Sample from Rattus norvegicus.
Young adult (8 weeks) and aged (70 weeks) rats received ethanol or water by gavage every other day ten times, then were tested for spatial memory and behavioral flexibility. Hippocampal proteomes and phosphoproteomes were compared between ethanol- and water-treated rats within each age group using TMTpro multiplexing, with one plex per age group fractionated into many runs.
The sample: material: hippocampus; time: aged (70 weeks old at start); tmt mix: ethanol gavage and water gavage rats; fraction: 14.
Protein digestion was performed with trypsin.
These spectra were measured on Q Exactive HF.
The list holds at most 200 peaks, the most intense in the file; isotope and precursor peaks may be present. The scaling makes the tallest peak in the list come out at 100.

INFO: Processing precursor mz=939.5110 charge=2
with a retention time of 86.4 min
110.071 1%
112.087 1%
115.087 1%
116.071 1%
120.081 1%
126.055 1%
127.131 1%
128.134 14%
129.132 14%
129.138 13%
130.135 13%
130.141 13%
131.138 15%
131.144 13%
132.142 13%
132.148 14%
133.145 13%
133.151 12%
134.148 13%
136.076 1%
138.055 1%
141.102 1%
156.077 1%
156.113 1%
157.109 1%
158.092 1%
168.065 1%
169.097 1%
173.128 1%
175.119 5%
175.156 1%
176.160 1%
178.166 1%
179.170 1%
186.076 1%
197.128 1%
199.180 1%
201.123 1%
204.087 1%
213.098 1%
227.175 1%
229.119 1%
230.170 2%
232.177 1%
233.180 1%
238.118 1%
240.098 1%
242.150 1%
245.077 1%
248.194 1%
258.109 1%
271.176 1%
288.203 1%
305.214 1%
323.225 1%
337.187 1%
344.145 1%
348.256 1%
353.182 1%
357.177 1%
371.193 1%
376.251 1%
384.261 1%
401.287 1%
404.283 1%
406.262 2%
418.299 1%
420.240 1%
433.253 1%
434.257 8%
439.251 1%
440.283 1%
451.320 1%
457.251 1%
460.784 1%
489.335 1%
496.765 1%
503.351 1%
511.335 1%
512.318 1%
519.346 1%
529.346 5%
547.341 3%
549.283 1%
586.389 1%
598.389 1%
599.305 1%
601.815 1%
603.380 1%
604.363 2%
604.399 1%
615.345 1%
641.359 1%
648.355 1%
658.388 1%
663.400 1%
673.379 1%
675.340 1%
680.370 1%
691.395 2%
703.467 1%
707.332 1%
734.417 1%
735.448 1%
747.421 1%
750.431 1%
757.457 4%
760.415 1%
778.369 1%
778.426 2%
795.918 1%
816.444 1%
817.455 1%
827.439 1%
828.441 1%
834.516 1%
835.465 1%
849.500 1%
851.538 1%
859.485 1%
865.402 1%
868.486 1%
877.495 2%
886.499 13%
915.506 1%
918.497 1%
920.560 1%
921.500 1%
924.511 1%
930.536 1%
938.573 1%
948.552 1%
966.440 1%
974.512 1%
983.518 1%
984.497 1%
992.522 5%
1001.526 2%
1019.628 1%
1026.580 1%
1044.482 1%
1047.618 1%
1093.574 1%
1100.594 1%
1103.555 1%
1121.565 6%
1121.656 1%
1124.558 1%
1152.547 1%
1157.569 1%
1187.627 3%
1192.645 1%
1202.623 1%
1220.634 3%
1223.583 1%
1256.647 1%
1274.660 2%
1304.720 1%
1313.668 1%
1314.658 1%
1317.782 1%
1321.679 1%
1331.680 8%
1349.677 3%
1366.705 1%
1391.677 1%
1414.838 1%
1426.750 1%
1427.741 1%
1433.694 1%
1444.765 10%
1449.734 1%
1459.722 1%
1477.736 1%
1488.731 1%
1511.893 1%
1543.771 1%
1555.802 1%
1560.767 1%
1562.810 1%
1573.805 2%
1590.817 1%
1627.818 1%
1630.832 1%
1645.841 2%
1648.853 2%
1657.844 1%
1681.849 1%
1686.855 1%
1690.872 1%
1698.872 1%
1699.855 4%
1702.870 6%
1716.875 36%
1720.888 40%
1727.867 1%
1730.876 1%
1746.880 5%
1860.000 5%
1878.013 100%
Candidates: {"[TMTpro]-ELGSSVDEVEQLIR": "confident, 99%"}
Modifications: a TMTpro tag on the N-terminus
Precursor error: +0.4 ppm
Explained intensity: 71%
Bonds covered: 13 of 13
Order taken from the database: none
Marked peaks: 1878.013 -> parent, 131.138 -> tag reporter, 129.132 -> tag reporter, 128.134 -> tag reporter, 132.148 -> tag reporter, 132.142 -> tag reporter, 130.141 -> tag reporter, 129.138 -> tag reporter, 133.145 -> tag reporter, 130.135 -> tag reporter, 131.144 -> tag reporter, 134.148 -> tag reporter, 886.499 -> y7, 133.151 -> tag reporter, 1444.765 -> y13, 1331.680 -> y12, 434.257 -> b1, 1121.565 -> b8, 992.522 -> b7, 529.346 -> y4, 175.119 -> y1, 757.457 -> y6, 547.341 -> b2, 1349.677 -> b10, 1220.634 -> b9, 1187.627 -> y10, 1274.660 -> y11, 1001.526 -> y8, 877.495 -> b6, 778.426 -> b5, 1573.805 -> b12-NH3, 604.363 -> b3, 691.395 -> b4, 406.262 -> a1, 305.214 -> intact tag, 1100.594 -> y9, 1477.736 -> b11, 868.486 -> y7-H2O, 658.388 -> y5, 519.346 -> a2, 760.415 -> b5-H2O, 288.203 -> y2, 271.176 -> y2-NH3, 1590.817 -> b12, 401.287 -> y3, 984.497 -> y8-NH3, 158.092 -> y1-NH3, 859.485 -> b6-H2O, 384.261 -> y3-NH3, 357.177 -> internal VEQ, 1426.750 -> y13-H2O, 663.400 -> a4, 1093.574 -> a8, 849.500 -> a6, 750.431 -> a5, 1313.668 -> y12-H2O, 512.318 -> y4-NH3, 641.359 -> y5-NH3, 344.145 -> internal VDE, 673.379 -> b4-H2O, 371.193 -> internal EQL, 1192.645 -> a9, 157.109 -> y1-H2O, 1459.722 -> b11-H2O, 1256.647 -> y11-H2O, 1449.734 -> a11, 112.087 -> immonium R-NH3, 127.131 -> tag reporter, 353.182 -> internal EQL-H2O, 511.335 -> y4-H2O, 1321.679 -> a10, 1103.555 -> b8-H2O, 1202.623 -> b9-H2O, 974.512 -> b7-H2O, 983.518 -> y8-H2O